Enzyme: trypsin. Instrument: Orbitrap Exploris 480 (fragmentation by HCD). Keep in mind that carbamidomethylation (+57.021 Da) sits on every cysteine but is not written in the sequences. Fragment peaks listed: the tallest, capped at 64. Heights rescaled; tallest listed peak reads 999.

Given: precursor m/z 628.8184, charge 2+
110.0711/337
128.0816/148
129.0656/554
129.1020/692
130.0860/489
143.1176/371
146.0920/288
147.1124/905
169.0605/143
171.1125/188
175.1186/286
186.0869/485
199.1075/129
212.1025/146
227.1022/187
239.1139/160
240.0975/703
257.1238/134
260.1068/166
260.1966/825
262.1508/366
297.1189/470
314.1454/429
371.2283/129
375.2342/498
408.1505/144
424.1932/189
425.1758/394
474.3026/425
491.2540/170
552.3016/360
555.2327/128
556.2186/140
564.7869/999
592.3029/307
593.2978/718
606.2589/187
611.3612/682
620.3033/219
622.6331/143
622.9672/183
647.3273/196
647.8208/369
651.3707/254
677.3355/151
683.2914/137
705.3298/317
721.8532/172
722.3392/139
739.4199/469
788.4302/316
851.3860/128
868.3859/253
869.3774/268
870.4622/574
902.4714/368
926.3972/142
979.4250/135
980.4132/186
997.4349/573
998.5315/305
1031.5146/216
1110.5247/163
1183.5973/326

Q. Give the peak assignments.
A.
m/z 147.1124: y1
m/z 260.1966: y2
m/z 552.3016: y4
m/z 651.3707: y5
m/z 788.4302: y6
m/z 902.4714: y7
m/z 1031.5146: y8
m/z 564.7869: y9(2+)
m/z 593.2978: y10(2+)
m/z 129.0656: b2
m/z 606.2589: b6
m/z 705.3298: b7
m/z 868.3859: b8
m/z 997.4349: b9
m/z 1110.5247: b10
m/z 129.1020: y1-H2O
m/z 130.0860: y1-NH3
m/z 371.2283: y3-H2O
m/z 979.4250: b9-H2O
m/z 980.4132: b9-NH3
m/z 677.3355: a7
m/z 620.3033: precursor-NH3(2+)
m/z 199.1075: internal PE-CO
m/z 227.1022: internal PE
m/z 110.0711: Imm-H

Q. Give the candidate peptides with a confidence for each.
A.
1. AGPENHVYELK (confidence 99%)
Likely also present: QQGQMQGQQMQHVISR [z=3] - y1 175.1186, b2 257.1238, y2 262.1508, b3 314.1454, y3 375.2342, y4 474.3026, y5 611.3612, y6 739.4199, y7 870.4622, y10 1183.5973